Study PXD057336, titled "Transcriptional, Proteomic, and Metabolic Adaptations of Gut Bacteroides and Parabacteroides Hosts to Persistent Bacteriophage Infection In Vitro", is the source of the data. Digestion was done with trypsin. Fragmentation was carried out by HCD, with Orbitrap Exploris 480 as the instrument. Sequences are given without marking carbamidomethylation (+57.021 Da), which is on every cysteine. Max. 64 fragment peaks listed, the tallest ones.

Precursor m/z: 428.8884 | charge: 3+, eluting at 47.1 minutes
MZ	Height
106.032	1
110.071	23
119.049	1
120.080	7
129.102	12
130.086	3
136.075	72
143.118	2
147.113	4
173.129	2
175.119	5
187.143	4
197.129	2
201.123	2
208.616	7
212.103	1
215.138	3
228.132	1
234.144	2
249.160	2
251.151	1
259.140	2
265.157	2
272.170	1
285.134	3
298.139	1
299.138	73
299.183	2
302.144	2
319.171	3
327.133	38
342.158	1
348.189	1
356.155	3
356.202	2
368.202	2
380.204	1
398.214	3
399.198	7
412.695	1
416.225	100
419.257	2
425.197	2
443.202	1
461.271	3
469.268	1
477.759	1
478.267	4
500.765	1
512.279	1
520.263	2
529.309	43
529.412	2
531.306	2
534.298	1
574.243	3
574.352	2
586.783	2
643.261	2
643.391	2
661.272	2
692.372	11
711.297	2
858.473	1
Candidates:
* HFGTMHILNSK - 90%
Modified residues: none
Calculated mass: 1283.6445 Da
Precursor error: -0.9 ppm
Measured neutral mass: 1283.643 Da
Peak labels: 147.113 -> y1, 234.144 -> y2, 348.189 -> y3, 461.271 -> y4, 574.352 -> y5, 500.765 -> y9^2, 285.134 -> b2, 342.158 -> b3, 443.202 -> b4, 574.243 -> b5, 711.297 -> b6, 356.155 -> b6^2, 412.695 -> b7^2, 129.102 -> y1-H2O, 130.086 -> y1-NH3, 425.197 -> b4-H2O, 110.071 -> immonium H, 120.080 -> immonium F
Probable co-eluting peptide: YYIPSGR/2 at m/z 428.22, with 175.119 -> y1, 319.171 -> y3, 327.133 -> b2, 416.225 -> y4, 529.309 -> y5, 692.372 -> y6